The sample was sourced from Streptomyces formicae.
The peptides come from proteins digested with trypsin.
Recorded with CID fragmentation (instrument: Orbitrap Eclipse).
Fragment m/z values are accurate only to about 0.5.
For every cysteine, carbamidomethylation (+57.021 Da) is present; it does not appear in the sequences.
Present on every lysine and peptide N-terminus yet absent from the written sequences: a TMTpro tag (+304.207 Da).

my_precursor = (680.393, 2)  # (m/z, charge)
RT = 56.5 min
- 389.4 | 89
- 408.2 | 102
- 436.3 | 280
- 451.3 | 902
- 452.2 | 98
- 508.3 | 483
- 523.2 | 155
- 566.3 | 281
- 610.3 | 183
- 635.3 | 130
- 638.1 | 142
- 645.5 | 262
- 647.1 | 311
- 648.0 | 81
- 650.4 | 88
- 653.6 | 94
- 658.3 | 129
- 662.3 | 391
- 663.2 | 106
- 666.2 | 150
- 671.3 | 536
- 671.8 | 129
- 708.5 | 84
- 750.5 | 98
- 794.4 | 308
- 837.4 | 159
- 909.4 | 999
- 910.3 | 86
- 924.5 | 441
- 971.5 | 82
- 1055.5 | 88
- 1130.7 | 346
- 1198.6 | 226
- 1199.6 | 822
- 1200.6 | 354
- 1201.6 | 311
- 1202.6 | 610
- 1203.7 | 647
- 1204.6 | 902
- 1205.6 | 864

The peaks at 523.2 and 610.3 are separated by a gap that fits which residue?
It works out to 87.1, which fits serine (S) (residue mass 87.0).

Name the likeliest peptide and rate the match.
MSSAIDK (99%)

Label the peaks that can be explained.
909.4	b6
451.3	y1
671.3	precursor-H2O²⁺
924.5	y6
794.4	b5
566.3	y2
436.3	b1
610.3	b3
837.4	y5
523.2	b2
408.2	a1
750.5	y4
452.2	y1 M+1
910.3	b6 M+1

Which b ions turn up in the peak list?
b1, b2, b3, b5 and b6.

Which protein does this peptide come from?
L-arabinose-binding periplasmic protein AraF (KY5_6183, A0A291QHL6), residues 217 to 223.

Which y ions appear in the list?
y1, y2, y4, y5 and y6.